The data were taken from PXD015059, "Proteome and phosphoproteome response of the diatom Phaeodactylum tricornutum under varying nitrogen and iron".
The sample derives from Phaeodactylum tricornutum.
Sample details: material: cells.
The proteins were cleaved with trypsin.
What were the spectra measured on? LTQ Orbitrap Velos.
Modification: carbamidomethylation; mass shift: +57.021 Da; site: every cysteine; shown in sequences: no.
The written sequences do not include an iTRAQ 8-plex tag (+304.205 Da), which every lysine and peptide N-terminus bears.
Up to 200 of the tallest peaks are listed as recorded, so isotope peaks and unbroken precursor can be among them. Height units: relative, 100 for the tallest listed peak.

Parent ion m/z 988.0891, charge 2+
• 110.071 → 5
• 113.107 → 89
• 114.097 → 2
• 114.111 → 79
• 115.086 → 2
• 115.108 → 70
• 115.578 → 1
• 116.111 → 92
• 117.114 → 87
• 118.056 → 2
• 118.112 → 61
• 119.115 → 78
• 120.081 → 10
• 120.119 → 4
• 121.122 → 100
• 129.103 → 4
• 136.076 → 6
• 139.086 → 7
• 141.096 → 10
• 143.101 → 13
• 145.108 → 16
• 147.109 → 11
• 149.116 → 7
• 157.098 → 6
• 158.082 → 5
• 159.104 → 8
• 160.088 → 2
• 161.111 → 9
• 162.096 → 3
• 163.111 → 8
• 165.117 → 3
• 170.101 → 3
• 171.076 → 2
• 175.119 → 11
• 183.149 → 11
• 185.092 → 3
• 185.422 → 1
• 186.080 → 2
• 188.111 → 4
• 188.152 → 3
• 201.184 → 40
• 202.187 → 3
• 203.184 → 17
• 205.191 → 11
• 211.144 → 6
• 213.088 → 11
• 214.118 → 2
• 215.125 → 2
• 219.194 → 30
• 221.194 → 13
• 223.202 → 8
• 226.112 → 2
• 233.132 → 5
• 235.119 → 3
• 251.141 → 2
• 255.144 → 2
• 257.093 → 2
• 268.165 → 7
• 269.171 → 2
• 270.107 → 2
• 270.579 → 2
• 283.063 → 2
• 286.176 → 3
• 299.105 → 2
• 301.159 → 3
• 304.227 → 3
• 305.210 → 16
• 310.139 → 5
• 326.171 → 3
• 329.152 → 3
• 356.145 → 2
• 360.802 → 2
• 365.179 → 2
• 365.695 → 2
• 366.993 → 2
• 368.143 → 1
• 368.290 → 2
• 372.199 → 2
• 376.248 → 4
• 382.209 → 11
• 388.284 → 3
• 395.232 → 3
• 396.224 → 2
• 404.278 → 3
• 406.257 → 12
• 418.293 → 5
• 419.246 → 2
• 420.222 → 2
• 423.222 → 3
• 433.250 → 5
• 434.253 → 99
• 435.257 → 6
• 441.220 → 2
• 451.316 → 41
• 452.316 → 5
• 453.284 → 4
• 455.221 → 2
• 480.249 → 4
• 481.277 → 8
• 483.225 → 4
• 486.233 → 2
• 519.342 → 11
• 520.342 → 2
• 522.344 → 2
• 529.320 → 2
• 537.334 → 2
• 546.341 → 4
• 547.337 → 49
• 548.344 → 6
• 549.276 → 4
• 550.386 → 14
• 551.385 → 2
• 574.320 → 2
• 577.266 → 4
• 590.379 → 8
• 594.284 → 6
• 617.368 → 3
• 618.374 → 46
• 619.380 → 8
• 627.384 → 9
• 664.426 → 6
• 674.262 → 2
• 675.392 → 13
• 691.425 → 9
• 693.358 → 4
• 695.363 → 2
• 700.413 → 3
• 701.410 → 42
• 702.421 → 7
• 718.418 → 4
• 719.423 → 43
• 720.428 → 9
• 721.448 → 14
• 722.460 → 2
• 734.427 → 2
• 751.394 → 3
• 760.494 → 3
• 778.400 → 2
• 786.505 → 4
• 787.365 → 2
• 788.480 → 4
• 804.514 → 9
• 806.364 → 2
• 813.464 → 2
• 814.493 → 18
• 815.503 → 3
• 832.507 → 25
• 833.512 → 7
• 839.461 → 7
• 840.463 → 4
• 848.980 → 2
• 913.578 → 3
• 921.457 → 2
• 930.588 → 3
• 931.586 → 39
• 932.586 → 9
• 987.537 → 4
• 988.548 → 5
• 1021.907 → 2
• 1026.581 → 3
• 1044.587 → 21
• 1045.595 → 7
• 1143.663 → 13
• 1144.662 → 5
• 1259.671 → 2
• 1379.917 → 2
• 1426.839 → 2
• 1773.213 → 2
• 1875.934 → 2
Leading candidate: Q[Deamidated]LATLPDPLGNVK (firm, 99%)
Mods: deamidation on Q1 | Error: +1.3 ppm | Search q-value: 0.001 | Observed mass: 1974.164 Da
Marked peaks:
451.316 → y1
550.386 → y2
664.426 → y3
721.448 → y4
931.586 → y6
1143.663 → y8
434.253 → b1
547.337 → b2
618.374 → b3
719.423 → b4
832.507 → b5
1044.587 → b7
701.410 → b4-18
814.493 → b5-18
1026.581 → b7-18
406.257 → a1
519.342 → a2
590.379 → a3
691.425 → a4
804.514 → a5
183.149 → internal-LP-28
185.092 → internal-PD-28
211.144 → internal-LP
213.088 → internal-PD
214.118 → internal-NV
268.165 → internal-PLG
286.176 → internal-LAT
310.139 → internal-PDP
326.171 → internal-LPD
382.209 → internal-PLGN
423.222 → internal-LPDP
481.277 → internal-PLGNV
594.284 → internal-PDPLGN
305.210 → intact tag
113.107 → reporter
114.111 → reporter
115.108 → reporter
116.111 → reporter
117.114 → reporter
118.112 → reporter
119.115 → reporter
120.119 → reporter
121.122 → reporter
269.171 → internal-PLG 13C
435.257 → b1 13C
452.316 → y1 13C
520.342 → a2 13C
548.344 → b2 13C
551.385 → y2 13C
619.380 → b3 13C
720.428 → b4 13C
815.503 → b5-18 13C
833.512 → b5 13C
932.586 → y6 13C
1045.595 → b7 13C
1144.662 → y8 13C